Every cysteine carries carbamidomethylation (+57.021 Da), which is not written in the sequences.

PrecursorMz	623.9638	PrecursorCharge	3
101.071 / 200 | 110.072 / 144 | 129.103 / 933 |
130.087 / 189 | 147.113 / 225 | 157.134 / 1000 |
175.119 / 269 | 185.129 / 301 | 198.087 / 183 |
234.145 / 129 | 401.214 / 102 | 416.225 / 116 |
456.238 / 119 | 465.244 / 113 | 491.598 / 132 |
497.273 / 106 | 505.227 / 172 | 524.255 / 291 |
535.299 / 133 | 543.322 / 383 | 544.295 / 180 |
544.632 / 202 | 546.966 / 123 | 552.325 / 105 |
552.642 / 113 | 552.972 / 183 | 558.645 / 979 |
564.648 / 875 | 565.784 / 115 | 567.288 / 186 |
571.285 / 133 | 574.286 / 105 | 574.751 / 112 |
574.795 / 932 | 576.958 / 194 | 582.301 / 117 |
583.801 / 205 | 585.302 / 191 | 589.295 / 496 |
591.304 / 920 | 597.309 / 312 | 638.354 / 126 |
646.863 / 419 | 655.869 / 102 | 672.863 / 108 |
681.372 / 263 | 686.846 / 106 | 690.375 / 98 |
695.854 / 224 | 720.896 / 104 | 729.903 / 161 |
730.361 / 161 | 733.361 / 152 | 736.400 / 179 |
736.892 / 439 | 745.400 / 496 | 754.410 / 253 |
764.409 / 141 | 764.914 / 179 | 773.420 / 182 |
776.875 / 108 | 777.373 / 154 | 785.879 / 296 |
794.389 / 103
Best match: ALQS(ph)PKRPRS(ph)PGSNSK
Match confidence: moderate, 75%
Other contenders: ALQS(ph)PKRPRSPGS(ph)NSK (very weak, 10%); something else (very weak, 15%)
Positional isomers that this scan does not fully resolve.
Neutral mass: 1868.870 Da
What each peak is under the best match: {"101.071": "Imm-Q", "129.103": "y1-H2O", "130.087": "y1-NH3", "147.113": "y1", "157.134": "a2", "185.129": "b2", "234.145": "y2", "456.238": "y9-H3PO4++", "505.227": "y9++", "571.285": "y6-H2O", "589.295": "y6", "591.304": "precursor-H3PO4+++", "646.863": "y12-H3PO4++", "686.846": "y12-H2O++", "695.854": "y12++", "730.361": "y13-H3PO4++", "794.389": "y14-H3PO4++"}

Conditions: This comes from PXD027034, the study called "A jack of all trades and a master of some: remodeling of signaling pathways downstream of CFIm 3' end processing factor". Material from Homo sapiens was analysed. Experimental condition: material: cultured cells (cell line). Which instrument? Q Exactive HF.